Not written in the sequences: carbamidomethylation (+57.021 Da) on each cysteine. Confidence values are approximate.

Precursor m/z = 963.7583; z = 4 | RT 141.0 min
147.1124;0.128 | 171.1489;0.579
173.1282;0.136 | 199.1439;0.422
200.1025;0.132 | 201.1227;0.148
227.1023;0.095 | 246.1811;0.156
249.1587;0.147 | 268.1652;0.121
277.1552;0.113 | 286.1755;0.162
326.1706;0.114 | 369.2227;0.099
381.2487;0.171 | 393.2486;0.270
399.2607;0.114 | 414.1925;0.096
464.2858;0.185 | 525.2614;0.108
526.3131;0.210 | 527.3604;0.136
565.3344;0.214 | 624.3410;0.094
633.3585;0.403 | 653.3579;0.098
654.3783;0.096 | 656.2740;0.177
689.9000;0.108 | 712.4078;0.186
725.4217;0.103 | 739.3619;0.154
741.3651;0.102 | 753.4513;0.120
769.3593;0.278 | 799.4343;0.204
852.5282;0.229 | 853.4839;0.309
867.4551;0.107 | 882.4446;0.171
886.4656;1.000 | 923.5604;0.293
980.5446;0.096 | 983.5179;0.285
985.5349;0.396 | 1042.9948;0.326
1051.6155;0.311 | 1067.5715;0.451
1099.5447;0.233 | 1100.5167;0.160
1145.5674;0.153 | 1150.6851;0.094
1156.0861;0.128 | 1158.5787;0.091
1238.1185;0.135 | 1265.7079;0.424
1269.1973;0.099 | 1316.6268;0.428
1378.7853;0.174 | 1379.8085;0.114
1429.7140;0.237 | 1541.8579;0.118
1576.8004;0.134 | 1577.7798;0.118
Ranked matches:
  VVSLKPEVAQVDLYILGQADHFIGNCVSSFTAFVK, probability 99%
Modified residues: only the fixed ones; Elemental formula: C177H275N43O51S; Theoretical neutral mass: 3850.9968 Da; Explained intensity: 70%; Organism: Homo sapiens
Assignments: y1 (147.11), y2 (246.18), y3 (393.25), y4 (464.29), y5 (565.33), y6 (712.41), y7 (799.43), y8 (886.47), y9 (985.53), y10 (1145.57), y12 (1316.63), y13 (1429.71), y19^2+ (1042.99), y20^2+ (1099.54), y21^2+ (1156.09), b2 (199.14), b3 (286.18), b4 (399.26), b5 (527.36), b7 (753.45), b9 (923.56), b10 (1051.62), b10^2+ (526.31), b11 (1150.69), b12 (1265.71), b12^2+ (633.36), b13 (1378.79), b13^2+ (689.90), b14 (1541.86), b3-H2O (268.17), b4-H2O (381.25), a2 (171.15), int. SL-CO (173.13), int. AQ (200.10), int. SL (201.12), int. PE (227.10), int. LY-CO (249.16), int. LY (277.16), int. PEV (326.17)

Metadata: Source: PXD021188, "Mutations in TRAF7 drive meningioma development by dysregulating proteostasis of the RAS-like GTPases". The sample was sourced from Homo sapiens. Experimental condition: material: primary meningeal cells; extract: tryptic digest, total proteome. The digest was prepared with trypsin. Acquisition was done on Q Exactive HF.